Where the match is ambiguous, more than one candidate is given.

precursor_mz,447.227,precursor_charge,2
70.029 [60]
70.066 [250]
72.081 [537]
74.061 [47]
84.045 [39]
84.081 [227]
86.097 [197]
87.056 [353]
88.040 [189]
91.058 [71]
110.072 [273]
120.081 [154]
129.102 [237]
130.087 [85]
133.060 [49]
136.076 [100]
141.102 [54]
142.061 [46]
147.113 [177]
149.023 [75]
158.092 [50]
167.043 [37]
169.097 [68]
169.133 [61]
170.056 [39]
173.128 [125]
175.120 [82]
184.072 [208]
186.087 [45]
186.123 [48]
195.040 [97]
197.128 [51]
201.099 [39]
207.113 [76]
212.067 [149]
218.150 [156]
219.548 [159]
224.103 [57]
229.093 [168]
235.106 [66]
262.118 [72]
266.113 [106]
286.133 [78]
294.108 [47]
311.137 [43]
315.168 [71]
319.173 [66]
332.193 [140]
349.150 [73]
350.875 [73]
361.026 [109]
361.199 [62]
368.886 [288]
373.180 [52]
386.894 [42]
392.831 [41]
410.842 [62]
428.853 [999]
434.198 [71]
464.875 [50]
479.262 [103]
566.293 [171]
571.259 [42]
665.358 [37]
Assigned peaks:
| m/z | ion |
|---|---|
| 147.113 | y1 +K |
| 218.150 | y2 +A |
| 332.193 | y3 +N |
| 479.262 | y4 +F |
| 566.293 | y5 +S |
| 665.358 | y6 +V |
| 229.093 | b2 +NN |
| 129.102 | y1-H2O |
| 130.087 | y1-NH3 |
| 315.168 | y3-NH3 |
| 212.067 | b2-NH3 |
| 311.137 | b3-NH3 |
| 87.056 | a1 |
| 201.099 | a2 |
| 349.150 | SFN internal |
| 72.081 | imm V |
| 84.081 | imm K-NH3 |
| 120.081 | imm F |
Candidate: NNVSFNAK
Reliability: 99%
Formula: C38H60N12O13
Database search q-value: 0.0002
From protein: Fatty acid synthase subunit beta (FAS1, P07149)
Protein positions: 446-453
Taxon: Saccharomyces cerevisiae

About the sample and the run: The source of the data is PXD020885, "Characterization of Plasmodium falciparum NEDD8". organism=Saccharomyces cerevisiae. The sample: strain: BY4741; material: anti-HA immunoprecipitate of cell lysate; genotype: rub1 deletion expressing HA-tagged P. falciparum NEDD8; treatment: anti-HA immunoprecipitation; medium: YPD; extract: in-gel tryptic digest. Proteins were subjected to digestion with trypsin. MS/MS on Q Exactive HF, fragmentation by HCD.